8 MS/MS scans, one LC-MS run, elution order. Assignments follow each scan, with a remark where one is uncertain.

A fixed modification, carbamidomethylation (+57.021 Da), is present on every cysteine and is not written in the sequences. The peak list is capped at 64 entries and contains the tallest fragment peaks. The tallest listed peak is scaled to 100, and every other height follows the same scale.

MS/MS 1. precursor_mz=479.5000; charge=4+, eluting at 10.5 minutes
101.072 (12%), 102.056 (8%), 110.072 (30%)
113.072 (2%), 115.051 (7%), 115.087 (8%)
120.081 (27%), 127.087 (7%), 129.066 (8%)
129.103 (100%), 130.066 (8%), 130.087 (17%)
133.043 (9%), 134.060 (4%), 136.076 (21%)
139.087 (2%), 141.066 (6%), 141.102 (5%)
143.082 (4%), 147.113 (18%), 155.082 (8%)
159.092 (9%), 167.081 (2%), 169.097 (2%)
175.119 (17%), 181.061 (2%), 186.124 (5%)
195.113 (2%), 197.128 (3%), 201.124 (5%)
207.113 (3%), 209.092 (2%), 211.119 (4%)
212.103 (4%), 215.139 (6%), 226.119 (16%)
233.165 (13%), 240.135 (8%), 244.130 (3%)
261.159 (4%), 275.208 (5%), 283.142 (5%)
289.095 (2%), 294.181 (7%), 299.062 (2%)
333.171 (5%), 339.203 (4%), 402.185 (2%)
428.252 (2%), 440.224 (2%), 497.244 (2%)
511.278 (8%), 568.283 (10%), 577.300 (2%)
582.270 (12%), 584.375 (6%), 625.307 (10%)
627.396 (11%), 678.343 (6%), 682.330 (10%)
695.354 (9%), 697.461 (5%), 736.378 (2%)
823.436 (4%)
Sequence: GGAARPN(deam)GPAAGNKICQFK
Certainty: 80%
Other possibilities: GGAARPNGPAAGNKICQFK picked at isotope +1 (prob. 10%)
From protein: Ras-related protein Rab-5C (RAB5C, P51148)
Fragment annotation (first sequence): 147.113 -> y1; 294.181 -> y2; 582.270 -> y4; 695.354 -> y5; 823.436 -> y6; 577.300 -> y16 3+; 115.051 -> b2; 207.113 -> b5 2+; 625.307 -> b7; 682.330 -> b8; 129.103 -> y1-H2O; 130.087 -> y1-NH3; 226.119 -> internal GPA; 240.135 -> internal PAA; 440.224 -> internal ARPN(deam); 101.072 -> imm. Q; 120.081 -> imm. F; 133.043 -> imm. C(cam)

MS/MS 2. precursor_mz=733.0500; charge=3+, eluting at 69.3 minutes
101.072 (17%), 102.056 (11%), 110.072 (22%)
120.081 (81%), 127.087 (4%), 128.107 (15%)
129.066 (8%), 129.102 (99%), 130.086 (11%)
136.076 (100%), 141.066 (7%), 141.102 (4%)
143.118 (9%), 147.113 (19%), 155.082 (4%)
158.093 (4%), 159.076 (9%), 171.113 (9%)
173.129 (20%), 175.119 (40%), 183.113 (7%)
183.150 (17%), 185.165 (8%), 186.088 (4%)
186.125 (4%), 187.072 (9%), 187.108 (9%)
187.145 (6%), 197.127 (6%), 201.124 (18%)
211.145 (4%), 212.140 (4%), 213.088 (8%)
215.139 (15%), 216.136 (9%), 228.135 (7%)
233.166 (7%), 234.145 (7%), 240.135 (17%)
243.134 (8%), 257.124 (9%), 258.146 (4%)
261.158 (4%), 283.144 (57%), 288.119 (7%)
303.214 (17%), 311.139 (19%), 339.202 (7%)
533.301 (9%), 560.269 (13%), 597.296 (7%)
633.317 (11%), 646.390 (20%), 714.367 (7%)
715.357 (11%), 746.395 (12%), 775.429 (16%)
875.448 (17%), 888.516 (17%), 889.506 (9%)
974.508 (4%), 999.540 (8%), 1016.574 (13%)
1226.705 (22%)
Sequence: FYAGQM(ox)KEPIQLEITEKR
Certainty: 99%
Backbone bonds with an ion: 9 of 17
From protein: Caspase recruitment domain-containing protein 8 (CARD8, Q9Y2G2)
Order not shown by the fragments: F1-Y2, A3-E8, P9-I10, T15-E16
Fragment annotation: 175.119 -> y1; 303.214 -> y2; 533.301 -> y4; 646.390 -> y5; 775.429 -> y6; 888.516 -> y7; 1016.574 -> y8; 1226.705 -> y10; 311.139 -> b2; 158.093 -> y1-NH3; 999.540 -> y8-NH3; 283.144 -> a2; 129.066 -> internal AG; 183.150 -> internal PI-CO; 186.088 -> internal GQ; 187.145 -> internal IT-CO; 197.127 -> internal IT-H2O; 211.145 -> internal PI; 215.139 -> internal IT; 240.135 -> internal KE-H2O; 243.134 -> internal LE; 257.124 -> internal AGQ; 258.146 -> internal KE; 339.202 -> internal PIQ; 101.072 -> imm. Q; 102.056 -> imm. E; 120.081 -> imm. F; 136.076 -> imm. Y

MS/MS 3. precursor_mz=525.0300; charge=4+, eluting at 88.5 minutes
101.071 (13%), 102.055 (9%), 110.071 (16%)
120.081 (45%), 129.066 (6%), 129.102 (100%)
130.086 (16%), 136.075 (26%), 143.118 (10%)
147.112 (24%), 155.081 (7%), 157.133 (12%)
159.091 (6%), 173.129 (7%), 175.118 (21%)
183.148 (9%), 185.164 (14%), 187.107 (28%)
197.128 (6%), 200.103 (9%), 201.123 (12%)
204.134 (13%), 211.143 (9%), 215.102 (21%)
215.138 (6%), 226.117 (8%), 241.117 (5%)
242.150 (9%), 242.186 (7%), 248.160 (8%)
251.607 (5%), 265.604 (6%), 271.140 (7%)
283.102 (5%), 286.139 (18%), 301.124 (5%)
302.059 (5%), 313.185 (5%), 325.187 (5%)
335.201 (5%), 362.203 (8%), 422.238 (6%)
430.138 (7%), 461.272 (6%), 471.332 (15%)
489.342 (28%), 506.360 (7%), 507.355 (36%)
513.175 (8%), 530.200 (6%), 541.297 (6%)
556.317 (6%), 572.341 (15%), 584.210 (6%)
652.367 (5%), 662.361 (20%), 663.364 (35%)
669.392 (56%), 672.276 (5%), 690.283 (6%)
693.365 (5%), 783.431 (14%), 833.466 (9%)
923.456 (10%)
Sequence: QGNM(ox)TAALQAALKNPPINTK
Certainty: 90%
Backbone bonds with an ion: 7 of 19
From protein: Actin-related protein 2/3 complex subunit 5 (ARPC5, O15511)
Order not shown by the fragments: Q1-A7, L8-K13, P16-I17
Fragment annotation: 147.112 -> y1; 248.160 -> y2; 362.203 -> y3; 572.341 -> y5; 669.392 -> y6; 335.201 -> y6 2+; 783.431 -> y7; 690.283 -> b7; 129.102 -> y1-H2O; 130.086 -> y1-NH3; 652.367 -> y6-NH3; 283.102 -> b3-NH3; 430.138 -> b4-NH3; 530.200 -> b5-H2O; 672.276 -> b7-H2O; 101.071 -> a1; 271.140 -> internal QAA; 313.185 -> internal ALQ; 325.187 -> internal PIN; 422.238 -> internal NPPI

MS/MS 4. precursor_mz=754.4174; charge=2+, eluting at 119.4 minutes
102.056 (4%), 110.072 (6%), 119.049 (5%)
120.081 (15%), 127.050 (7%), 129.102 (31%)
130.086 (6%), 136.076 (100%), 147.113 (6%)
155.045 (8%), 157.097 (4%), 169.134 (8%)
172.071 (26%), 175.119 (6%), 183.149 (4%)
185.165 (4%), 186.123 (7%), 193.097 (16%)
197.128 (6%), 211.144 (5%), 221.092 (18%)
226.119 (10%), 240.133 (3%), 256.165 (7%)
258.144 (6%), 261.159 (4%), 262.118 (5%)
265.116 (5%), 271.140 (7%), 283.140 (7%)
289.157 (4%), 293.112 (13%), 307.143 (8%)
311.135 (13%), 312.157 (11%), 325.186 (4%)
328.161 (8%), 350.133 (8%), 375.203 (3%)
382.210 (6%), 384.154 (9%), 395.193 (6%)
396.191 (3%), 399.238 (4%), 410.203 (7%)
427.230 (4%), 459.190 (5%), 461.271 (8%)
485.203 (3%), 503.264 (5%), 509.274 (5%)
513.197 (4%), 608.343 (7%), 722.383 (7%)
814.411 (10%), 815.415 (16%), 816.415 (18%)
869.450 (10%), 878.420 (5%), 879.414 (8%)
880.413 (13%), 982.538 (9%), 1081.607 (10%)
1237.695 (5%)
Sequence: GNVGVVLFNFGKEK
Certainty: 99%
Backbone bonds with an ion: 10 of 13
From protein: Deoxyuridine 5'-triphosphate nucleotidohydrolase, mitochondrial (DUT, P33316)
Order not shown by the fragments: G1-N2, G11-E13
Fragment annotation: 147.113 -> y1; 461.271 -> y4; 608.343 -> y5; 722.383 -> y6; 869.450 -> y7; 982.538 -> y8; 1081.607 -> y9; 1237.695 -> y11; 172.071 -> b2; 271.140 -> b3; 328.161 -> b4; 427.230 -> b5; 129.102 -> y1-H2O; 130.086 -> y1-NH3; 258.144 -> y2-H2O; 155.045 -> b2-NH3; 311.135 -> b4-NH3; 410.203 -> b5-NH3; 509.274 -> b6-NH3; 399.238 -> a5; 256.165 -> internal VGV; 375.203 -> internal LFN; 102.056 -> imm. E; 120.081 -> imm. F

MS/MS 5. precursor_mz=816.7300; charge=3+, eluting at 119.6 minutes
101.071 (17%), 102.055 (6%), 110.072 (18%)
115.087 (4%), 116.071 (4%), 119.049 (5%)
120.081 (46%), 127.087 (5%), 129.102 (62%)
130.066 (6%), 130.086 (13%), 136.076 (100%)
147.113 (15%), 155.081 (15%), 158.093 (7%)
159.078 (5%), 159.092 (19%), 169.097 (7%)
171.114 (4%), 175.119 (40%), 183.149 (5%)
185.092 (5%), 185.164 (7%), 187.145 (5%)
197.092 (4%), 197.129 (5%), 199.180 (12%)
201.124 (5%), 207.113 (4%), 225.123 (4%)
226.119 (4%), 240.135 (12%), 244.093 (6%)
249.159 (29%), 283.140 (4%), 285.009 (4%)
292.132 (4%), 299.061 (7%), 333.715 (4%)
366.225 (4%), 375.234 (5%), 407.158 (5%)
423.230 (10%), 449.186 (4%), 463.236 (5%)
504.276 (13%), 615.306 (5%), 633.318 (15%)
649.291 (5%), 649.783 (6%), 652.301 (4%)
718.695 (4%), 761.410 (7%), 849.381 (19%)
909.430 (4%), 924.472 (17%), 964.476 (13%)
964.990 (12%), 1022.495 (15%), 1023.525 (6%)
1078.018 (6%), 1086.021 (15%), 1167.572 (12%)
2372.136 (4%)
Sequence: IYQDAYRAEWQVYKEEISR picked at isotope +1
Certainty: 45%
Other possibilities: IYQDAYRAEWQ(deam)VYKEEISR (prob. 25%); IYQ(deam)DAYRAEWQVYKEEISR (prob. 20%)
From protein: Transcription factor A, mitochondrial (TFAM, Q00059)
Fragment annotation (first sequence): 175.119 -> y1; 375.234 -> y3; 504.276 -> y4; 633.318 -> y5; 761.410 -> y6; 924.472 -> y7; 964.476 -> y15 2+; 1086.021 -> y17 2+; 1167.572 -> y18 2+; 158.093 -> y1-NH3; 615.306 -> y5-H2O; 249.159 -> a2; 201.124 -> internal IS; 244.093 -> internal QD; 407.158 -> internal YQD; 101.071 -> imm. Q; 102.055 -> imm. E; 136.076 -> imm. Y; 159.092 -> imm. W

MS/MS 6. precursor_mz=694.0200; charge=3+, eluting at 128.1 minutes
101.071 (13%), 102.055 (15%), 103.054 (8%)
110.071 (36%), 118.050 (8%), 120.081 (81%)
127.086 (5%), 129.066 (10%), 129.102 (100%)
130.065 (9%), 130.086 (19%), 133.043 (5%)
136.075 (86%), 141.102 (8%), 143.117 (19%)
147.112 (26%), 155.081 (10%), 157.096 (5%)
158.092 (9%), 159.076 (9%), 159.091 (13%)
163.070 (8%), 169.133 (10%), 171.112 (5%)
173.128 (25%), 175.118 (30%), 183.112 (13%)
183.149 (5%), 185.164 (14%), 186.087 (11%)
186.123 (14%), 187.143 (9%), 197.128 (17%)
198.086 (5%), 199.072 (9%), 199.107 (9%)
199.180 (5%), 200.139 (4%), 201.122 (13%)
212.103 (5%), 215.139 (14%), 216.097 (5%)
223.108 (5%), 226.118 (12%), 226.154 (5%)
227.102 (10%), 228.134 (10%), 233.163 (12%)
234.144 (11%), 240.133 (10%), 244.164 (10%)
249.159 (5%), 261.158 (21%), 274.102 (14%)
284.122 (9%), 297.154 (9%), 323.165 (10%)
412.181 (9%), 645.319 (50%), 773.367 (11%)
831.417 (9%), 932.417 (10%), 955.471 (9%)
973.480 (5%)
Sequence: N(deam)SVKVDELSLYSVPEGQSK
Certainty: 90%
Backbone bonds with an ion: 6 of 18
From protein: MICOS complex subunit MIC26 (APOO, Q9BUR5)
Order not shown by the fragments: N1-E7, L8-S9, L10-Y11, S12-V13, P14-Q17
Fragment annotation: 147.112 -> y1; 234.144 -> y2; 645.319 -> y6; 323.165 -> y6 2+; 831.417 -> y8; 773.367 -> b7; 973.480 -> b9; 129.102 -> y1-H2O; 130.086 -> y1-NH3; 284.122 -> b3-H2O; 955.471 -> b9-H2O; 412.181 -> internal PEGQ; 101.071 -> imm. Q; 102.055 -> imm. E; 136.075 -> imm. Y

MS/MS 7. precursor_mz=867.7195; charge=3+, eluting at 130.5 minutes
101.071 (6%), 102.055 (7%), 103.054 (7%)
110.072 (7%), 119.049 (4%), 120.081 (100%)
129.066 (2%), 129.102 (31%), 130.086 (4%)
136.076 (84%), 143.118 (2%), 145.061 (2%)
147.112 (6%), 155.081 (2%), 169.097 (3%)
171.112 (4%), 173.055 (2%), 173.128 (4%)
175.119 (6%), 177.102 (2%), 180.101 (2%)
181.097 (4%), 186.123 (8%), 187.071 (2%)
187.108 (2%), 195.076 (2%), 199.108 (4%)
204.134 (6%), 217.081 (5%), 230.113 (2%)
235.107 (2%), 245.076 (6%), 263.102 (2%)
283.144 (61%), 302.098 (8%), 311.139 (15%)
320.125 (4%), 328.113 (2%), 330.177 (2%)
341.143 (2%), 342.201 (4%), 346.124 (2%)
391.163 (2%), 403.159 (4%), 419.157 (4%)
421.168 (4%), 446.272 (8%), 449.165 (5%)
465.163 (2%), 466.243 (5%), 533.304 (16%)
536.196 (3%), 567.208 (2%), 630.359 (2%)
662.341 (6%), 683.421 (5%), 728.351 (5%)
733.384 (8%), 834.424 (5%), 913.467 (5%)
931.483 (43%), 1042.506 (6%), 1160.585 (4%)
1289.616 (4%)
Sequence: FYFN(deam)GEYAGFDETQPTAESGGKGK
Certainty: 90%
Backbone bonds with an ion: 11 of 23
From protein: Phosphoserine phosphatase (PSPH, P78330)
Order not shown by the fragments: F1-Y2, F3-D11, T13-Q14, G20-K22
Fragment annotation: 147.112 -> y1; 204.134 -> y2; 446.272 -> y5; 533.304 -> y6; 662.341 -> y7; 733.384 -> y8; 834.424 -> y9; 931.483 -> y10; 466.243 -> y10 2+; 1160.585 -> y12; 1289.616 -> y13; 311.139 -> b2; 129.102 -> y1-H2O; 130.086 -> y1-NH3; 186.123 -> y2-H2O; 187.108 -> y2-NH3; 913.467 -> y10-H2O; 1042.506 -> y11-NH3; 283.144 -> a2; 129.066 -> internal AG; 145.061 -> internal SG; 171.112 -> internal PT-CO; 173.055 -> internal N(deam)G; 181.097 -> internal PT-H2O; 187.071 -> internal GE; 199.108 -> internal PT; 217.081 -> internal ES; 230.113 -> internal TQ; 235.107 -> internal YA; 245.076 -> internal DE; 263.102 -> internal FN(deam); 302.098 -> internal N(deam)GE; 320.125 -> internal FN(deam)G; 328.113 -> internal DET-H2O; 330.177 -> internal SGGK; 346.124 -> internal DET; 391.163 -> internal AGFD; 421.168 -> internal GEYA; 449.165 -> internal FN(deam)GE; 465.163 -> internal N(deam)GEY; 101.071 -> imm. Q; 102.055 -> imm. E; 120.081 -> imm. F; 136.076 -> imm. Y

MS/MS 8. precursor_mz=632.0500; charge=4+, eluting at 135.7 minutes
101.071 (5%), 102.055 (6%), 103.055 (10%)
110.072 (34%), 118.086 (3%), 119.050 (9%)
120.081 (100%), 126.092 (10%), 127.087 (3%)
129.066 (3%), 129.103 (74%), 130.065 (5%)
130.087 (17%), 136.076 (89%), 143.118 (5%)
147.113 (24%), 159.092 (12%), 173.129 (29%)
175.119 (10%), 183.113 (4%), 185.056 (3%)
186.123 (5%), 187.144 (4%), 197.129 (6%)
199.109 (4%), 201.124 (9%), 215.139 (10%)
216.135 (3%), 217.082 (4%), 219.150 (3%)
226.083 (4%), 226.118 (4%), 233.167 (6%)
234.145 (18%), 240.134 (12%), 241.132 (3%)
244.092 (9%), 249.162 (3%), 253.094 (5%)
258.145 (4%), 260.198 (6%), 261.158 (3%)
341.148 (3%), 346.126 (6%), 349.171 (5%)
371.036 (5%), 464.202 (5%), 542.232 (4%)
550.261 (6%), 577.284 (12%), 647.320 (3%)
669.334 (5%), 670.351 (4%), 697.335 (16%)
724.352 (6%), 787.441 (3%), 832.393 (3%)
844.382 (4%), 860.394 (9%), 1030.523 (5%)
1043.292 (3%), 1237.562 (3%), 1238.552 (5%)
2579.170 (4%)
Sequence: TREYFYYVDHQGQLFLDDSK picked at isotope +1
Certainty: 90%
Backbone bonds with an ion: 11 of 19
From protein: UPF0598 protein C8orf82 (C8orf82, Q6P1X6)
Order not shown by the fragments: T1-Y4, Y7-D9, H10-Q13
Fragment annotation: 147.113 -> y1; 234.145 -> y2; 349.171 -> y3; 464.202 -> y4; 577.284 -> y5; 724.352 -> y6; 550.261 -> b4; 697.335 -> b5; 860.394 -> b6; 1237.562 -> b9; 844.382 -> b13 2+; 129.103 -> y1-H2O; 130.087 -> y1-NH3; 216.135 -> y2-H2O; 241.132 -> b2-NH3; 669.334 -> a5; 233.167 -> internal LF-CO; 253.094 -> internal DH; 261.158 -> internal LF; 101.071 -> imm. Q; 102.055 -> imm. E; 110.072 -> imm. H; 120.081 -> imm. F; 136.076 -> imm. Y

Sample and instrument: The sample originates from Homo sapiens. Recorded for this sample: strain: HUVEC (primary human umbilical vein endothelial cells); material: endothelial cells; treatment: interleukin 1-beta; extract: cytoplasmic fraction; method: Q Exactive, data-dependent acquisition, label-free. Enzyme: trypsin. Tandem mass spectra were obtained by HCD.